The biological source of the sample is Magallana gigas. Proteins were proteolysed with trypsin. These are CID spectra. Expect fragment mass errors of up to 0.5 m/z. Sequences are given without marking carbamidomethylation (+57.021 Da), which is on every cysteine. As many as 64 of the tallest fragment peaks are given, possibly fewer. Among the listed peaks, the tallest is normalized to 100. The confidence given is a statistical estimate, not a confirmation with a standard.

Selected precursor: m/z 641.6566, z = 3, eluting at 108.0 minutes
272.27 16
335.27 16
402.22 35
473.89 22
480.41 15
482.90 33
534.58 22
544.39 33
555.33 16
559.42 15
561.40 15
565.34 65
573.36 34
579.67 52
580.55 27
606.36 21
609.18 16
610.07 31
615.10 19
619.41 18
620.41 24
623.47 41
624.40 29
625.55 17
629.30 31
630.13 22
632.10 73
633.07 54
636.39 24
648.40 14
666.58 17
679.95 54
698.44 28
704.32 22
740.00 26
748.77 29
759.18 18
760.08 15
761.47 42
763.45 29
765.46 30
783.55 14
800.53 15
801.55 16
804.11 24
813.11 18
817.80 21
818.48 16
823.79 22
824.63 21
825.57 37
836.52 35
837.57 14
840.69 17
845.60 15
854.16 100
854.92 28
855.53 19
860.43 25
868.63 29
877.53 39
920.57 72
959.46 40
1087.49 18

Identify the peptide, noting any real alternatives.
- LYLEEDPVQAEAYINR (0.99)

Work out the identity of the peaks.
y2-NH3 272.27; y3 402.22; b8^2 480.41; y8^2 482.90; b9^2 544.39; y4 565.34; b10^2 579.67; y5-NH3 619.41; y5 636.39; b5 648.40; b12^2 679.95; b13^2 761.47; b6 763.45; y6 765.46; b14^2 817.80; y7 836.52; y7+i 837.57; b7 860.43; b8 959.46; b9 1087.49

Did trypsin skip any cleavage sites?
Zero.

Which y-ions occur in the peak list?
y3, y4, y5, y6, y7 and y8.